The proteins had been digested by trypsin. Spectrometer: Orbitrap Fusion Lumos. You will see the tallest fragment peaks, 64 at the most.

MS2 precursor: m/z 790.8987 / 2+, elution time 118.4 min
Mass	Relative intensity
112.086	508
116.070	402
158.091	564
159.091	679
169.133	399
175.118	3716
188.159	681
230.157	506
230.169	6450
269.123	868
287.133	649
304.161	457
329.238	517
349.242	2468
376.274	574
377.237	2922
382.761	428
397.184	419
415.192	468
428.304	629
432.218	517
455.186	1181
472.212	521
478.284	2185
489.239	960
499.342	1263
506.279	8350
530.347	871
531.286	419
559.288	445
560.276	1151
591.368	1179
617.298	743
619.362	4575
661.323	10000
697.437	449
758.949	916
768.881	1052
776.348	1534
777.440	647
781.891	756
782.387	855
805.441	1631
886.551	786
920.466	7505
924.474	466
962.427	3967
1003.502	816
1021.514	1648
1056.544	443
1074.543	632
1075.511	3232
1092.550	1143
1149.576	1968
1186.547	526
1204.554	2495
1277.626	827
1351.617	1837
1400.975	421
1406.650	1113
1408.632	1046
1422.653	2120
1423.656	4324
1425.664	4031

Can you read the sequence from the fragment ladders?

The neutral mass calculated from the precursor m/z 790.8987 and charge 2+ is 1579.783 Da.

y series, read from the C-terminus, starting from water plus a proton (19.018):
y1 175.118: +156.100 = R
y2 304.161: +129.043 = E
y3 432.218: +128.057 = Q
y4 489.239: +57.021 = G
y5 560.276: +71.037 = A
y6 661.323: +101.047 = T
y7 776.348: +115.025 = D
y8 962.427: +186.079 = W
y9 1075.511: +113.084 = L/I
y10 1204.554: +129.043 = E
Interval from the last y ion to the full peptide (MH+): 376.24 = F with the terminal +229.16

b ladder from the N-terminus, baseline proton = 1.007:
b1 377.237: +376.230 = F with the terminal +229.16
b2 506.279: +129.042 = E
b3 619.362: +113.083 = L/I
b4 805.441: +186.079 = W
b5 920.466: +115.025 = D
b6 1021.514: +101.048 = T
b7 1092.550: +71.036 = A
b8 1149.576: +57.026 = G
b9 1277.626: +128.050 = Q
Gap from the last b ion to MH+ - H2O: 285.15 = possibly E + R, or V + W

This spectrum was matched to (+229.16)-FEIWDTAGQER, which has a computed mass of 1579.783 Da. The steps do not tell L from I, so the letters chosen there are not shown by the ladders.

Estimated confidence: 99%
Ion assignments: 175.118 y1; 304.161 y2; 432.218 y3; 489.239 y4; 560.276 y5; 661.323 y6; 776.348 y7; 962.427 y8; 1075.511 y9; 1204.554 y10; 377.237 b1; 506.279 b2; 619.362 b3; 805.441 b4; 920.466 b5; 1021.514 b6; 1092.550 b7; 1149.576 b8; 1277.626 b9; 158.091 y1-NH3; 287.133 y2-NH3; 415.192 y3-NH3; 472.212 y4-NH3; 1186.547 y10-H2O; 1003.502 b6-H2O; 1074.543 b7-H2O; 349.242 a1; 478.284 a2; 591.368 a3; 777.440 a4; 781.891 p-H2O++; 782.387 p-NH3++; 112.086 immonium R-NH3; 159.091 immonium W; 230.169 tag ion